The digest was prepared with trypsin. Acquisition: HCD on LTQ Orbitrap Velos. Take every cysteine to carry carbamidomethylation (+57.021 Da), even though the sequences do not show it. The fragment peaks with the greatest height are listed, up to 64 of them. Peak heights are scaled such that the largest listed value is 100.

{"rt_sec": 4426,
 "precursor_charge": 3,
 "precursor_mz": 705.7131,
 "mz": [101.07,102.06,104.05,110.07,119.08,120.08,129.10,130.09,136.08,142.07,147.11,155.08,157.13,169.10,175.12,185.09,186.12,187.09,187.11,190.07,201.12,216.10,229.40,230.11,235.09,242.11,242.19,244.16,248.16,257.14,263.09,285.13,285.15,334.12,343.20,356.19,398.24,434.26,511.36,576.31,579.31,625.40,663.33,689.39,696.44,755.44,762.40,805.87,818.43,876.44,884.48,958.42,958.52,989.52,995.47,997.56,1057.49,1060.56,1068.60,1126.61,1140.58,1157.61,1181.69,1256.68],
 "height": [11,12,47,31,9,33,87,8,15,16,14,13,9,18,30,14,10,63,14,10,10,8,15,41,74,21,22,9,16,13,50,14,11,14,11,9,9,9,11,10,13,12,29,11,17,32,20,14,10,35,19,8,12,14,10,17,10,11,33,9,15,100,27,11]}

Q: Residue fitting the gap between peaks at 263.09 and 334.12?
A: Spacing 71.03 -> alanine (A), residue mass 71.04.

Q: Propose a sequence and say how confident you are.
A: MMANGILKVPAINVNDSVTK
Reliability: high
Runners-up: none

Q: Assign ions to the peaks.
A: Imm-M (104.05), y1-H2O (129.10), y1-NH3 (130.09), y1 (147.11), a2 (235.09), y2 (248.16), b2 (263.09), int. NGI (285.15), b3 (334.12), int. ANGI (356.19), int. NGIL (398.24), y4 (434.26), y11 2+ (579.31), y6 (663.33), y7 (762.40), y8 (876.44), b9 (958.52), y9 (989.52), y10 (1060.56), b11 (1126.61), y11-NH3 (1140.58), y11 (1157.61), y12 (1256.68)